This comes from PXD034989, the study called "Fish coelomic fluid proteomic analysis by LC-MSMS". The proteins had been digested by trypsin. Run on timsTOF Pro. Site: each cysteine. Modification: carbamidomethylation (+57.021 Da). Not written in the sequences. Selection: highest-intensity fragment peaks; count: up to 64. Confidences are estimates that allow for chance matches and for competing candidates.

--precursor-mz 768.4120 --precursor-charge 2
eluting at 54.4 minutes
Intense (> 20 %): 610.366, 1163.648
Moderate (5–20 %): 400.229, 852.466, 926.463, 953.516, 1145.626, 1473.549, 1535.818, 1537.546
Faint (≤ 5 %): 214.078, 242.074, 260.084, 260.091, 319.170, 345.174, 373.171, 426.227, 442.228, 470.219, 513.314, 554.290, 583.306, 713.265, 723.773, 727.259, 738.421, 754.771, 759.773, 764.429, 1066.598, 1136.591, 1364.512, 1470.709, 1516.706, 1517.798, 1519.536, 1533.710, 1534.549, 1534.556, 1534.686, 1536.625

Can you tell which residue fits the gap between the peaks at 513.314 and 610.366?
The gap amounts to 97.052; the matching residue is proline (P) at residue mass 97.053.

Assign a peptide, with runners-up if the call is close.
DSGLPLTNQPLPQR (0.99)

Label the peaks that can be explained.
y10: 1163.648
y5: 610.366
y8: 953.516
y3: 400.229
y7: 852.466
precursor: 1535.818
b9: 926.463
b3-18: 242.074
a4: 345.174
PLTNQ internal: 554.290
b4: 373.171
y9: 1066.598
y6: 738.421
b6: 583.306
y4: 513.314
b11: 1136.591
a5: 442.228
b5: 470.219

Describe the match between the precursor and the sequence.
Calculation gives m/z 768.4125, hence an error of -0.6 ppm.

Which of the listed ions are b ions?
b4, b5, b6, b9 and b11.

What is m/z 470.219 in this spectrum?
m/z: 470.219 | Ion: b5 | Description: the first 5 residues (DSGLP), charge 1+

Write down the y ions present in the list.
y3, y4, y5, y6, y7, y8, y9 and y10.